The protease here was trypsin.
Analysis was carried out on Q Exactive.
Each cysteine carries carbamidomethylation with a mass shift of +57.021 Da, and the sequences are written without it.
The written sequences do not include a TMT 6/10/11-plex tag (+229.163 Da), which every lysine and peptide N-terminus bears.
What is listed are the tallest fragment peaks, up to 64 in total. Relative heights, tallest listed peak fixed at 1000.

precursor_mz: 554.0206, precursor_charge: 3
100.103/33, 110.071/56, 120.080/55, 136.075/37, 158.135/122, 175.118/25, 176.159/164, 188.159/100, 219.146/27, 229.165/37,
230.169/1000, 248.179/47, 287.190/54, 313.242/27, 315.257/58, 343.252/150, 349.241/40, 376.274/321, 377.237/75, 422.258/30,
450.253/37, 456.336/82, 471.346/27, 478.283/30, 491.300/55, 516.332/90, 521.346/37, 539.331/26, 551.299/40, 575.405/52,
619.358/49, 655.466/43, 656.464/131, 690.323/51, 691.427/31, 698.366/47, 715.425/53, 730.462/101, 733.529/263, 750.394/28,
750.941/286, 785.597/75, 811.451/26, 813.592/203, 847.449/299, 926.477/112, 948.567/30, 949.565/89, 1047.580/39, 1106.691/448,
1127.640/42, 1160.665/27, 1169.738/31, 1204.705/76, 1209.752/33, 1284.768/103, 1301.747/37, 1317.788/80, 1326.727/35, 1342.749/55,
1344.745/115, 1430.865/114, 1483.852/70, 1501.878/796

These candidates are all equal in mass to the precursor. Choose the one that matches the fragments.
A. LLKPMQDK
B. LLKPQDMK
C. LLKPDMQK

Answer: A
Counting the matched b and y ions gives 13 for A, 9 for B and 9 for C.

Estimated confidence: firm, 99%
Annotation: 376.274 y1 +K | 491.300 y2 +D | 619.358 y3 +Q | 750.394 y4 +M | 847.449 y5 +P | 1204.705 y6 +K | 1317.788 y7 +L | 343.252 b1 +L | 456.336 b2 +L | 813.592 b3 +K | 521.346 b5++ +PM | 1169.738 b6 +Q | 1284.768 b7 +D | 315.257 a1 | 785.597 a3 | 230.169 whole tag